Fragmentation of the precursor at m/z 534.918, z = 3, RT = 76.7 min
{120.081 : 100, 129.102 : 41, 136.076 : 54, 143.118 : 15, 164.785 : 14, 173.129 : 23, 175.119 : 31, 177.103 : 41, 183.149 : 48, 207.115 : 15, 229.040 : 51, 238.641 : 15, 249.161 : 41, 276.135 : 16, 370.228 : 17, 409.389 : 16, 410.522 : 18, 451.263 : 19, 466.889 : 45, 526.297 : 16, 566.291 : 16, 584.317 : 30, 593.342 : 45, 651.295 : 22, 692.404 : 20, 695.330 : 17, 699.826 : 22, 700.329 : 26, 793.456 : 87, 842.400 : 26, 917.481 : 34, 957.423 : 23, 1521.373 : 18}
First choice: GFPSEKDFEDYIR
Confidence in the match: 0.99
Mods: none
Molecular formula: C73H103N17O24
Calculated mass: 1601.7362 Da
Intensity explained: 43%
Backbone bonds with an ion: 8 of 12
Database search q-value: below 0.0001
Observed mass: 1601.732 Da
Identified fragments:
{120.081 : 100 (immonium F), 129.102 : 41 (unassigned), 136.076 : 54 (immonium Y), 143.118 : 15 (unassigned), 164.785 : 14 (unassigned), 173.129 : 23 (unassigned), 175.119 : 31 (y1), 177.103 : 41 (a2), 183.149 : 48 (unassigned), 207.115 : 15 (unassigned), 229.040 : 51 (unassigned), 238.641 : 15 (unassigned), 249.161 : 41 (unassigned), 276.135 : 16 (unassigned), 370.228 : 17 (unassigned), 409.389 : 16 (unassigned), 410.522 : 18 (unassigned), 451.263 : 19 (y3), 466.889 : 45 (y11³⁺), 526.297 : 16 (unassigned), 566.291 : 16 (y4), 584.317 : 30 (unassigned), 593.342 : 45 (unassigned), 651.295 : 22 (y10²⁺), 692.404 : 20 (unassigned), 695.330 : 17 (y5), 699.826 : 22 (y11²⁺), 700.329 : 26 (y11²⁺ M+1), 793.456 : 87 (unassigned), 842.400 : 26 (y6), 917.481 : 34 (unassigned), 957.423 : 23 (y7), 1521.373 : 18 (unassigned)}

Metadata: In terms of species, the sample is from Homo sapiens. Conditions of this sample: material: frontal cortex; clinical group: Alzheimer's disease. Protease for the digest: trypsin. These are HCD spectra acquired on Orbitrap Eclipse.